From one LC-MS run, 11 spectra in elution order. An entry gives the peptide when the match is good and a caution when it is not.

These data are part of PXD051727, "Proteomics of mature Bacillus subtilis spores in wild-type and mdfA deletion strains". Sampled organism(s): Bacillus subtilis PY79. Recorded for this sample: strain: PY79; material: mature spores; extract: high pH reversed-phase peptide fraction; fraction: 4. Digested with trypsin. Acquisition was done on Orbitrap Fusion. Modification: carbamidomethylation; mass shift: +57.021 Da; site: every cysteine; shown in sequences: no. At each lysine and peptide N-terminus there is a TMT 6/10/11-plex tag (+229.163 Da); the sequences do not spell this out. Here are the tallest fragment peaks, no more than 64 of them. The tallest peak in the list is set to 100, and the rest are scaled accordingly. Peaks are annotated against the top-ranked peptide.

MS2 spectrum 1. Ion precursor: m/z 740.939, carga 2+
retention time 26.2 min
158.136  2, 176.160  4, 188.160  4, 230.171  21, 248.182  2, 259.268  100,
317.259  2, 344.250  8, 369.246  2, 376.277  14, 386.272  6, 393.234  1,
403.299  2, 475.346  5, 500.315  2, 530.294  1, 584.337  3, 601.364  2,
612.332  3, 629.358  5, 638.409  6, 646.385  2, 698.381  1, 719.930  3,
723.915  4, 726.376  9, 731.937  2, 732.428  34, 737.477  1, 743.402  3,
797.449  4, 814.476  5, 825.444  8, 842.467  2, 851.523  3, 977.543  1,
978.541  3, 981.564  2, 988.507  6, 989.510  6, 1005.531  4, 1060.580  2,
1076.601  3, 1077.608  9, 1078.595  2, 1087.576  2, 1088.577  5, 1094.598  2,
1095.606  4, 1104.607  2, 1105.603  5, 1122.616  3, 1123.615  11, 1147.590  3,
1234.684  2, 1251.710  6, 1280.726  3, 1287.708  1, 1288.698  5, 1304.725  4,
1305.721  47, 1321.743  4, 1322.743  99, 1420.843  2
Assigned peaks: 376.277 (y1 +K), 475.346 (y2 +V), 638.409 (y3 +Y), 737.477 (y4 +V), 369.246 (y4^2), 851.523 (y5 +N), 1094.598 (y7 +NE), 386.272 (b1 +R), 500.315 (b2 +N), 629.358 (b3 +E), 743.402 (b4 +N), 842.467 (b5 +V), 1005.531 (b6 +Y), 1104.607 (b7 +V), 1076.601 (y7-H2O), 612.332 (b3-NH3), 726.376 (b4-NH3), 825.444 (b5-NH3), 988.507 (b6-NH3), 1087.576 (b7-NH3), 601.364 (a3), 814.476 (a5), 977.543 (a6), 230.171 (cleaved tag), 978.541 (a6 iso1), 989.510 (b6-NH3 iso1), 1077.608 (y7-H2O iso1), 1088.577 (b7-NH3 iso1), 1095.606 (y7 iso1), 1105.603 (b7 iso1)
Call: RNENVYVK isolated at M+1
P(correct): 0.99
Explained intensity: 28%
Taxon: Bacillus subtilis

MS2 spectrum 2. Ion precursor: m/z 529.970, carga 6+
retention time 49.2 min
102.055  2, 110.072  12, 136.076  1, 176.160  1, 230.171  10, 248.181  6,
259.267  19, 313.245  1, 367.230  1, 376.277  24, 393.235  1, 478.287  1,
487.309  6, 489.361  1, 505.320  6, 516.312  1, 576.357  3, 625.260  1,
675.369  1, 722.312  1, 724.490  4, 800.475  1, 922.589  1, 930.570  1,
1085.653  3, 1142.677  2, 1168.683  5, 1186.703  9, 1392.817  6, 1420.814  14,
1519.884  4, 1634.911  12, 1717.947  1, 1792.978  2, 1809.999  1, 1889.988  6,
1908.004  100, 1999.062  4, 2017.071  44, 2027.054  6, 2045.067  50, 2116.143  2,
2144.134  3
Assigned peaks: 376.277 (y1 +K), 505.320 (y2 +E), 576.357 (y3 +A), 367.230 (b1 +H), 724.490 (b2 +K), 922.589 (b4 +PT), 1085.653 (b5 +Y), 1186.703 (b6 +T), 1420.814 (b8 +PH), 1519.884 (b9 +V), 1634.911 (b10 +D), 1792.978 (b12 +TG), 1908.004 (b13 +D), 2045.067 (b14 +H), 2144.134 (b15 +V), 487.309 (y2-H2O), 1168.683 (b6-H2O), 1717.947 (b11-H2O), 1889.988 (b13-H2O), 2027.054 (b14-H2O), 1392.817 (a8), 2017.071 (a14), 2116.143 (a15), 102.055 (imm. E), 110.072 (imm. H), 136.076 (imm. Y), 230.171 (cleaved tag)
Call: HKPTYTPHVDTGDHVIIINAEK isolated at M+2
P(correct): 0.95
Explained intensity: 88%
Taxon: Bacillus subtilis

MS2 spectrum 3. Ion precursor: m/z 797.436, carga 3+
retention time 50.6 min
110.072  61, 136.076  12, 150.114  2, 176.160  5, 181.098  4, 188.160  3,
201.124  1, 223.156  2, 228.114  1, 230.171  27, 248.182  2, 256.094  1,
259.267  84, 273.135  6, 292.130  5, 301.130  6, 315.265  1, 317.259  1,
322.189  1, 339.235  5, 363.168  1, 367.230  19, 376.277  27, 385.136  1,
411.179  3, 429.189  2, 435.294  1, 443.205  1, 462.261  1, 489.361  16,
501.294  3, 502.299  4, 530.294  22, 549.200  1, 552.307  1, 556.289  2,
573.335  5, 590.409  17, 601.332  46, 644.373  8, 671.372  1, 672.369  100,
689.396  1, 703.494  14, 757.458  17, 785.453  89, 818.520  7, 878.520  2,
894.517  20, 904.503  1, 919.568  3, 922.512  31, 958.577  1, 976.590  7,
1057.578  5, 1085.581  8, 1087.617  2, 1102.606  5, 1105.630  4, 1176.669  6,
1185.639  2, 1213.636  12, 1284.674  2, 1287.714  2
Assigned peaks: 376.277 (y1 +K), 489.361 (y2 +I), 590.409 (y3 +T), 703.494 (y4 +L), 818.520 (y5 +D), 919.568 (y6 +T), 976.590 (y7 +G), 1105.630 (y8 +E), 1176.669 (y9 +A), 367.230 (b1 +H), 530.294 (b2 +Y), 601.332 (b3 +A), 672.369 (b4 +A), 785.453 (b5 +L), 922.512 (b6 +H), 1085.581 (b7 +Y), 1213.636 (b8 +Q), 1284.674 (b9 +A), 958.577 (y7-H2O), 1087.617 (y8-H2O), 1287.714 (y10-NH3), 904.503 (b6-H2O), 339.235 (a1), 502.299 (a2), 573.335 (a3), 644.373 (a4), 757.458 (a5), 894.517 (a6), 1057.578 (a7), 1185.639 (a8), 273.135 (internal-HY-CO), 292.130 (internal-YQ), 301.130 (internal-HY), 322.189 (internal-ALH), 363.168 (internal-YQA), 429.189 (internal-HYQ), 110.072 (imm. H), 136.076 (imm. Y), 230.171 (cleaved tag)
Call: HYAALHYQAEGTDLTIK isolated at M+1
P(correct): 0.99
Explained intensity: 82%
Taxon: Bacillus subtilis

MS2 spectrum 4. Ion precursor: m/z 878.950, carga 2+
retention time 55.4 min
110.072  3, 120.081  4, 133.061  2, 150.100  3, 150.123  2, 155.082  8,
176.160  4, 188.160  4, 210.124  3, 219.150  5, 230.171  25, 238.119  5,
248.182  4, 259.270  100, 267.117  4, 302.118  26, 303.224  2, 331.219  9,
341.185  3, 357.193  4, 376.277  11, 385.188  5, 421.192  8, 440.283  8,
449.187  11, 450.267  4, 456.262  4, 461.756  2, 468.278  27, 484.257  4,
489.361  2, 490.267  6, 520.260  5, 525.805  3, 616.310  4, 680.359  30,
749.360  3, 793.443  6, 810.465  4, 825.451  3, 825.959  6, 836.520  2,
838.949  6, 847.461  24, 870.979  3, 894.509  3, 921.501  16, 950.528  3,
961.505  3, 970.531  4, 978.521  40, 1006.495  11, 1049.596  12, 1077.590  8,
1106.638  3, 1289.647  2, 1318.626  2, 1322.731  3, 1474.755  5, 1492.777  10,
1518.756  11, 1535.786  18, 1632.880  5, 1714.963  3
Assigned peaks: 133.061 (y1 +N), 331.219 (b1 +T), 468.278 (b2 +H), 680.359 (b4 +PD), 793.443 (b5 +L), 921.501 (b6 +Q), 978.521 (b7 +G), 1077.590 (b8 +V), 616.310 (y6-CH4SO), 450.267 (b2-H2O), 961.505 (b7-NH3), 303.224 (a1), 440.283 (a2), 950.528 (a7), 1049.596 (a8), 302.118 (internal-PGM[+15.9949]), 449.187 (internal-PGM[+15.9949]F), 110.072 (imm. H), 120.081 (imm. F), 230.171 (cleaved tag)
Call: THPDLQGVPGM[+15.9949]FVN
P(correct): 0.98
Explained intensity: 43%
Taxon: Bacillus subtilis

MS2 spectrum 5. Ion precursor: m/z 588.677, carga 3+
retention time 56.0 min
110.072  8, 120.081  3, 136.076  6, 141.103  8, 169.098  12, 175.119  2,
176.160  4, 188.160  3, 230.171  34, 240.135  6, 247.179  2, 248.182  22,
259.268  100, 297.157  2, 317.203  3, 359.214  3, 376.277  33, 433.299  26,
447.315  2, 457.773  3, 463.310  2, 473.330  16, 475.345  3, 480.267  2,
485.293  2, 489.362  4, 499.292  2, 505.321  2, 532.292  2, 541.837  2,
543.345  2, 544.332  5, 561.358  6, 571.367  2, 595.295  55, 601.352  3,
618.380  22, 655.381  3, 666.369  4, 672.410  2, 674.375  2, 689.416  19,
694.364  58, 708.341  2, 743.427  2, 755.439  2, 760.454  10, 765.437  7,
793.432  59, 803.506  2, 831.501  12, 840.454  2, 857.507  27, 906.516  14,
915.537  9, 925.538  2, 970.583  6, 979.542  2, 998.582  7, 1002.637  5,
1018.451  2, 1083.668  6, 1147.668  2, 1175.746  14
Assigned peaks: 376.277 (y1 +K), 433.299 (y2 +G), 561.358 (y3 +Q), 618.380 (y4 +G), 689.416 (y5 +A), 760.454 (y6 +A), 857.507 (y7 +P), 970.583 (y8 +I), 317.203 (b1 +S), 480.267 (b2 +Y), 595.295 (b3 +D), 694.364 (b4 +V), 793.432 (b5 +V), 906.516 (b6 +I), 543.345 (y3-H2O), 544.332 (y3-NH3), 601.352 (y4-NH3), 743.427 (y6-NH3), 666.369 (a4), 765.437 (a5), 141.103 (internal-PA-CO), 169.098 (internal-PA), 240.135 (internal-PAA), 297.157 (internal-PAAG), 136.076 (imm. Y), 230.171 (cleaved tag)
Call: SYDVVIPAAGQGK isolated at M+1
P(correct): 0.99
Explained intensity: 62%
Taxon: Bacillus subtilis

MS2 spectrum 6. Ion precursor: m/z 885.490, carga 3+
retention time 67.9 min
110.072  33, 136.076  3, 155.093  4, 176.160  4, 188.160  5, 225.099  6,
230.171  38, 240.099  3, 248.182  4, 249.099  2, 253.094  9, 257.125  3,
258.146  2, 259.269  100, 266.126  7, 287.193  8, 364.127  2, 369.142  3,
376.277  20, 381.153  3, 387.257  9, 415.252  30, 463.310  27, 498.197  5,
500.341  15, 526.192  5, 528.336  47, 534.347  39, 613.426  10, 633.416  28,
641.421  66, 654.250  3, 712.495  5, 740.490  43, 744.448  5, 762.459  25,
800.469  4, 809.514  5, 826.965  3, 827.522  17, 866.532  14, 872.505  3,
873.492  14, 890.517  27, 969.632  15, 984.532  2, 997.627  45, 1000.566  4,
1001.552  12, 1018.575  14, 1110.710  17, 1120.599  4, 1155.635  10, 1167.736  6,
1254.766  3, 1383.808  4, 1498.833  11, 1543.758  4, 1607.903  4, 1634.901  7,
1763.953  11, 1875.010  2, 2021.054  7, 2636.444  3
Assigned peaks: 376.277 (y1 +K), 463.310 (y2 +S), 534.347 (y3 +A), 633.416 (y4 +V), 762.459 (y5 +E), 890.517 (y6 +Q), 1018.575 (y7 +Q), 1155.635 (y8 +H), 1543.758 (y12), 287.193 (b1 +G), 415.252 (b2 +Q), 528.336 (b3 +L), 641.421 (b4 +L), 740.490 (b5 +V), 827.522 (b6 +S), 997.627 (b8 +GL), 1110.710 (b9 +I), 1167.736 (b10 +G), 1254.766 (b11 +S), 1383.808 (b12 +E), 1498.833 (b13 +D), 1763.953 (b15 +HQ), 2021.054 (b17 +QE), 744.448 (y5-H2O), 872.505 (y6-H2O), 873.492 (y6-NH3), 1000.566 (y7-H2O), 1001.552 (y7-NH3), 809.514 (b6-H2O), 866.532 (b7-H2O), 387.257 (a2), 500.341 (a3), 613.426 (a4), 712.495 (a5), 969.632 (a8), 225.099 (internal-DH-CO), 253.094 (internal-DH), 257.125 (internal-QQ), 258.146 (internal-SGL), 266.126 (internal-HQ), 381.153 (internal-DHQ), 110.072 (imm. H), 230.171 (cleaved tag)
Call: GQLLVSGLIGSEDHQQEVASK isolated at M+1
P(correct): 0.99
Explained intensity: 81%
Taxon: Bacillus subtilis

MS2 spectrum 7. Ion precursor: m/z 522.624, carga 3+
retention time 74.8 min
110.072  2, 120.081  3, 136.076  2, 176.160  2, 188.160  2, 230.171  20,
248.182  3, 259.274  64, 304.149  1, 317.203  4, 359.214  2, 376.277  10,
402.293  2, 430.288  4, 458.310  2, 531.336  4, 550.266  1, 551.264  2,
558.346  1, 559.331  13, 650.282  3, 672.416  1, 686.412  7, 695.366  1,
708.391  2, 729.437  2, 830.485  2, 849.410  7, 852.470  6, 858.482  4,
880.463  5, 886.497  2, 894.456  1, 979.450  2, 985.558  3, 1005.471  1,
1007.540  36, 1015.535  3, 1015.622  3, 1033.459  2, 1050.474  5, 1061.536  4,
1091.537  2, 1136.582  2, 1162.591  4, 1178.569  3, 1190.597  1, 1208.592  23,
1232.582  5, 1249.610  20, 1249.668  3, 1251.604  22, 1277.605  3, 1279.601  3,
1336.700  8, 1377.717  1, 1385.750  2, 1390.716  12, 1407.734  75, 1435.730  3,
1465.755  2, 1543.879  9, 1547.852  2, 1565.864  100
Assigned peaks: 376.277 (y1 +K), 686.412 (y3 +YF), 894.456 (y5 +GE[+21.9819]), 1007.540 (y6 +L), 1136.582 (y7 +E), 1249.668 (y8 +L), 317.203 (b1 +S), 430.288 (b2 +L), 559.331 (b3 +E), 672.416 (b4 +L), 729.437 (b5 +G), 880.463 (b6 +E[+21.9819]), 1190.597 (b8 +YF), 402.293 (a2), 531.336 (a3), 852.470 (a6), 1565.864 (parent), 120.081 (imm. F), 136.076 (imm. Y), 230.171 (cleaved tag)
Call: SLELGEYFK with a sodium ion in place of a proton (+21.982 Da); the site is not settled
P(correct): 0.90
Taxon: Bacillus subtilis

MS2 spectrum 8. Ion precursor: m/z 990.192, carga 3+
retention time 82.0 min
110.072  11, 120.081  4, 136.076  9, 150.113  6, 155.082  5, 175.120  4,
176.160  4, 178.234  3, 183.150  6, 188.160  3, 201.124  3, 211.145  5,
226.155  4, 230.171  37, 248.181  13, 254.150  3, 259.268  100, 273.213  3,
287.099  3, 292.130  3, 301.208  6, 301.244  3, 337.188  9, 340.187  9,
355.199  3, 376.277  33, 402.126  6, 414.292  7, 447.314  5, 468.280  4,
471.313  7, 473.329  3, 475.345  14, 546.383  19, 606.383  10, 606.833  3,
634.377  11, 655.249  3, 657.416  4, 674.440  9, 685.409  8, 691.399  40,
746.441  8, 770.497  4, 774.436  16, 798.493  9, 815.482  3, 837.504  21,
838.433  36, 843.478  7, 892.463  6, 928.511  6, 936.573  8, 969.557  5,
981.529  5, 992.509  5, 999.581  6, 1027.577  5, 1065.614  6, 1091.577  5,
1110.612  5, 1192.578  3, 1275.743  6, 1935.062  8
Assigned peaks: 376.277 (y1 +K), 475.345 (y2 +V), 546.383 (y3 +A), 674.440 (y4 +Q), 837.504 (y5 +Y), 936.573 (y6 +V), 1065.614 (y7 +E), 1275.743 (y9 +PL), 301.208 (b1 +A), 414.292 (b2 +I), 471.313 (b3 +G), 634.377 (b4 +Y), 691.399 (b5 +G), 838.433 (b6 +M[+15.9949]), 992.509 (b8 +PG), 1091.577 (b9 +V), 657.416 (y4-NH3), 774.436 (b6-CH4SO), 928.511 (b8-CH4SO), 1027.577 (b9-CH4SO), 273.213 (a1), 606.383 (a4), 254.150 (internal-PGV), 287.099 (internal-N[+0.9840]GN), 340.187 (internal-PLE), 355.199 (internal-PGVT), 402.126 (internal-N[+0.9840]GND), 136.076 (imm. Y), 230.171 (cleaved tag)
Call: AIGYGM[+15.9949]PGVTVN[+0.9840]GNDPLEVYQAVK isolated at M+1
P(correct): 0.70
Other candidates: AIGYGM[+15.9949]PGVTVNGN[+0.9840]DPLEVYQAVK isolated at M+1, 0.10; AIGYGM[+15.9949]PGVTVNGNDPLEVYQAVK isolated at M+2, 0.05
Taxon: Bacillus subtilis

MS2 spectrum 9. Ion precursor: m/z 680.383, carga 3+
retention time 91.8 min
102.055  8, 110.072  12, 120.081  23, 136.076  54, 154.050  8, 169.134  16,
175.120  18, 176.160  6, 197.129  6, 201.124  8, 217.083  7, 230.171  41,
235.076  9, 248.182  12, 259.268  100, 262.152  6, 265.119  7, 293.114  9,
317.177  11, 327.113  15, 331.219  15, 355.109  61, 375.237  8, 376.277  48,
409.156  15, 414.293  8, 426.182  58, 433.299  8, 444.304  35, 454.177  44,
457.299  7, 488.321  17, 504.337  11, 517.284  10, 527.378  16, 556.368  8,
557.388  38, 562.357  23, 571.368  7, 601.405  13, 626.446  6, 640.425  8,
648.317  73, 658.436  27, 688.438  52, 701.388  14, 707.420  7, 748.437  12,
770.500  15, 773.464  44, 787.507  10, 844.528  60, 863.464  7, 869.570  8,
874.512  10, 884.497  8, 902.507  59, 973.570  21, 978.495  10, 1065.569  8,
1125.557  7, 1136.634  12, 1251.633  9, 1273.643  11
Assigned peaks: 175.120 (y1 +R), 262.152 (y2 +S), 375.237 (y3 +L), 488.321 (y4 +L), 601.405 (y5 +L), 688.438 (y6 +S), 787.507 (y7 +V), 844.528 (y8 +G), 973.570 (y9 +E), 1136.634 (y10 +Y), 331.219 (b1 +T), 444.304 (b2 +I), 557.388 (b3 +L), 658.436 (b4 +T), 773.464 (b5 +N[+0.9840]), 902.507 (b6 +E), 1065.569 (b7 +Y), 1251.633 (b9 +EG), 640.425 (b4-H2O), 884.497 (b6-H2O), 874.512 (a6), 102.055 (imm. E), 136.076 (imm. Y), 230.171 (cleaved tag)
Call: TILTN[+0.9840]EYEGVSLLLSR isolated at M+1
P(correct): 0.90
Explained intensity: 44%
Taxon: Bacillus subtilis

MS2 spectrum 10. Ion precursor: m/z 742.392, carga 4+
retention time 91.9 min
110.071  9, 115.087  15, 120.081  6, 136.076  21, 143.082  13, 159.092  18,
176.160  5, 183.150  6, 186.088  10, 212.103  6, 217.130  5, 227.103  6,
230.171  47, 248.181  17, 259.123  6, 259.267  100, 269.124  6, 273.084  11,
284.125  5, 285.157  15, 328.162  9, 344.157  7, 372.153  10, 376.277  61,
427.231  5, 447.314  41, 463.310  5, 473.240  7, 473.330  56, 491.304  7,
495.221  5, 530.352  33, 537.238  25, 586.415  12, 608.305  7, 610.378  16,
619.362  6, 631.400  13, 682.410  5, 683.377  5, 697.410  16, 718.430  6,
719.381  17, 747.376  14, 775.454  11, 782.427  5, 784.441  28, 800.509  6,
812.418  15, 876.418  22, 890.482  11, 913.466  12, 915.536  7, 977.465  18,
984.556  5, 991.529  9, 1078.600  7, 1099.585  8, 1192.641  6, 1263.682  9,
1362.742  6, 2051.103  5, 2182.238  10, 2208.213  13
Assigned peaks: 376.277 (y1 +K), 447.314 (y2 +A), 610.378 (y3 +Y), 697.410 (y4 +S), 784.441 (y5 +S), 984.556 (y7 +SL), 537.238 (b2 +M[+15.9949]C), 747.376 (b4 +PI), 876.418 (b5 +E), 977.465 (b6 +T), 473.240 (b2-CH4SO), 683.377 (b4-CH4SO), 812.418 (b5-CH4SO), 913.466 (b6-CH4SO), 719.381 (a4), 269.124 (internal-GPN), 284.125 (internal-PEG), 285.157 (internal-NIG), 495.221 (internal-PEGPN), 608.305 (internal-PEGPNI), 136.076 (imm. Y), 230.171 (cleaved tag)
Call: M[+15.9949]CPIETPEGPNIGLINSLSSYAK isolated at M+1
P(correct): 0.60
Other candidates: M[+15.9949]CPIETPEGPNIGLIN[+0.9840]SLSSYAK, 0.30
Taxon: Bacillus subtilis

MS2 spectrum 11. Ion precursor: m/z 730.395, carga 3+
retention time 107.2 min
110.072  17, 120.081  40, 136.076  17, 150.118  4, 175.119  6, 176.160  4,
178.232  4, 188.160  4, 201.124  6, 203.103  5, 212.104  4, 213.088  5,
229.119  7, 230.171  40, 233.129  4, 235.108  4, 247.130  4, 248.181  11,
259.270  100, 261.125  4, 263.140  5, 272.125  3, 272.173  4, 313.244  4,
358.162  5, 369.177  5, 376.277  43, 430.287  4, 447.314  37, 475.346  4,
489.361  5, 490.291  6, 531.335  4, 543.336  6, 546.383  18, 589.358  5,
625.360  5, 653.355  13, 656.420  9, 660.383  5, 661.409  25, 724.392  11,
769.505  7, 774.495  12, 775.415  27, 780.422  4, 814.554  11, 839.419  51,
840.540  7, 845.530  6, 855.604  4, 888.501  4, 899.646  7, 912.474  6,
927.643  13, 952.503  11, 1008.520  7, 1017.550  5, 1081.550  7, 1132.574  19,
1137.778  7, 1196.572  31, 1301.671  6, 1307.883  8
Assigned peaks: 376.277 (y1 +K), 447.314 (y2 +A), 546.383 (y3 +V), 661.409 (y4 +D), 774.495 (y5 +I), 845.530 (y6 +A), 490.291 (b2 +M[+15.9949]L), 653.355 (b3 +Y), 724.392 (b4 +A), 839.419 (b5 +D), 952.503 (b6 +L), 1081.550 (b7 +E), 1196.572 (b8 +D), 430.287 (y2-NH3), 589.358 (b3-CH4SO), 888.501 (b6-CH4SO), 1017.550 (b7-CH4SO), 1132.574 (b8-CH4SO), 625.360 (a3), 201.124 (internal-DL-CO), 229.119 (internal-DL), 235.108 (internal-YA), 358.162 (internal-DLE), 120.081 (imm. F), 136.076 (imm. Y), 230.171 (cleaved tag)
Call: M[+15.9949]LYADLEDFAIDVAK isolated at M+1
P(correct): 0.99
Explained intensity: 56%
Taxon: Bacillus subtilis